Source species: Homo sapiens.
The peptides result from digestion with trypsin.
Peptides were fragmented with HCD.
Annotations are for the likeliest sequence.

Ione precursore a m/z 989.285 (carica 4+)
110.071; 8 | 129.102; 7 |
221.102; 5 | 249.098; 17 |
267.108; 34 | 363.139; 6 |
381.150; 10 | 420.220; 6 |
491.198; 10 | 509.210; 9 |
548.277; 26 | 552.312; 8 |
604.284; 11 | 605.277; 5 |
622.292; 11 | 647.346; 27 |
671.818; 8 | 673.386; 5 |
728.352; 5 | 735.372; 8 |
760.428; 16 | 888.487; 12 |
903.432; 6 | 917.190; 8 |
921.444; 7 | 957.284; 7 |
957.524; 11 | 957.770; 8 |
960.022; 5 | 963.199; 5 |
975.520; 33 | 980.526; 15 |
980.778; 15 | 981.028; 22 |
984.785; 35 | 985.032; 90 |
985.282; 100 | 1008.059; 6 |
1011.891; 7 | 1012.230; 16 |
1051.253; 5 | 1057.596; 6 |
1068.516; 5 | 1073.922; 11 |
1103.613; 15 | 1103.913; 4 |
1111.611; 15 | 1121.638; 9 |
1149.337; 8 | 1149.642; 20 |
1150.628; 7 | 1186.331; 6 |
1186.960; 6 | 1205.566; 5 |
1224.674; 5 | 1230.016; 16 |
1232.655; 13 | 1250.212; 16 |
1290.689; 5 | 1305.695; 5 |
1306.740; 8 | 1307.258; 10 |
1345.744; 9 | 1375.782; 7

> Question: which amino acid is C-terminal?
Arginine, written R.

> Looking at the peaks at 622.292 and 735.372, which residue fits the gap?
The two peaks differ by 113.080; this matches leucine or isoleucine (L/I), residue mass 113.084.

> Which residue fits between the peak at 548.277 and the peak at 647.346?
Observed difference: 99.069. Matching residue: valine (V). Residue mass: 99.068.

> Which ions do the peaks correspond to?
prec-NH3++++ M+1 985.282, prec-NH3++++ 985.032, prec-H2O++++ 984.785, b2 267.108, y10 975.520, y7 647.346, y6 548.277, b2-H2O 249.098, y34+++ 1230.016, y28+++ M+1 1012.230, y8 760.428, y24++ 1250.212, y31+++ 1111.611, y11 1103.613, y12 1232.655, y9 888.487, b5-H2O 604.284, b5 622.292, y18++ 957.524, y30+++ 1073.922, b4-H2O 491.198, b3 381.150, y13 1345.744, b4 509.210, y21++ 1121.638, y25++ 1306.740, y11++ 552.312, y26+++ 917.190, H immonium 110.071, b11++ 671.818, b6 735.372, b8 921.444, y28+++ 1011.891, y4 420.220, b3-H2O 363.139, y20++ 1057.596, y19++ 1008.059, b8-H2O 903.432, b12++ 728.352, b10 1205.566, b9 1068.516

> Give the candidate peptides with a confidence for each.
EHNQLLADFHHIGSIKVTEVLNILEKSQIVGAASSR [confident, 99%]

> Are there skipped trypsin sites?
It contains 2, located after K16 and K26.